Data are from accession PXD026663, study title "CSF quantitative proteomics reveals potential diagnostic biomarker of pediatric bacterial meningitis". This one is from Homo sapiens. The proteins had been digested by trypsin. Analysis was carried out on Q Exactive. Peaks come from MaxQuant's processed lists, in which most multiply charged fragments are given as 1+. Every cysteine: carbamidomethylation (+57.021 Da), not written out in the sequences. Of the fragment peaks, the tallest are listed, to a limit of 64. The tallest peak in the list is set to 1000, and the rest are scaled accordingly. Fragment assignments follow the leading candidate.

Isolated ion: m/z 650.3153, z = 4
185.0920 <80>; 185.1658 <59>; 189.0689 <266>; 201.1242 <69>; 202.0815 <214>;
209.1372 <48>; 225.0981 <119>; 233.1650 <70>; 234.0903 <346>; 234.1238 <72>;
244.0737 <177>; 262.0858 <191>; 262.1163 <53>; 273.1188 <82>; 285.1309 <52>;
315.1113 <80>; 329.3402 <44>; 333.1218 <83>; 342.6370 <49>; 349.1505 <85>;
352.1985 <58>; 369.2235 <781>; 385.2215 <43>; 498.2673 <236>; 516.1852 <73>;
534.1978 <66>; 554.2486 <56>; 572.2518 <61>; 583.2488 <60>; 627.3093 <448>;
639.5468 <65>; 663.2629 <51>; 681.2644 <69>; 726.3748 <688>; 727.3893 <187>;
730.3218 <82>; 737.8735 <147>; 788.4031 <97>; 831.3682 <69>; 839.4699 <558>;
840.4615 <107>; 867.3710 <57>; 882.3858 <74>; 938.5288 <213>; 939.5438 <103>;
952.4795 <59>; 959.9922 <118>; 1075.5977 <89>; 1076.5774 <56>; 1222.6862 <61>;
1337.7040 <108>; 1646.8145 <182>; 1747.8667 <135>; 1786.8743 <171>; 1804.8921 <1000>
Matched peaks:
  202.0815 int. SN
  234.0903 a2
  234.1238 int. NF-CO
  244.0737 b2-H2O
  262.0858 b2
  262.1163 int. NF
  273.1188 int. ASN
  315.1113 b3-H2O
  333.1218 b3
  349.1505 int. SNF
  352.1985 y3-NH3
  369.2235 y3
  498.2673 y4
  516.1852 b5-H2O
  534.1978 b5
  554.2486 b15+++
  627.3093 y5
  663.2629 b6-H2O
  681.2644 b6
  726.3748 y6
  737.8735 y12++
  788.4031 y13++
  839.4699 y7
  938.5288 y8
  1075.5977 y9
  1646.8145 y14
  1747.8667 y15
  1786.8743 y16-H2O
  1804.8921 y16
Candidate: CTASNFLGTATHDFHVIVEEPPR
How sure: 0.99
Modified residues: only the fixed ones; Elemental formula: C114H172N32O36S; Calculated monoisotopic mass: 2597.2333 Da; Error: -0.5 ppm; Intensity explained: 75%; Bond coverage: 16 of 22; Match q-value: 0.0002; Protein: Neural cell adhesion molecule L1-like protein (CHL1, O00533); Organism: Homo sapiens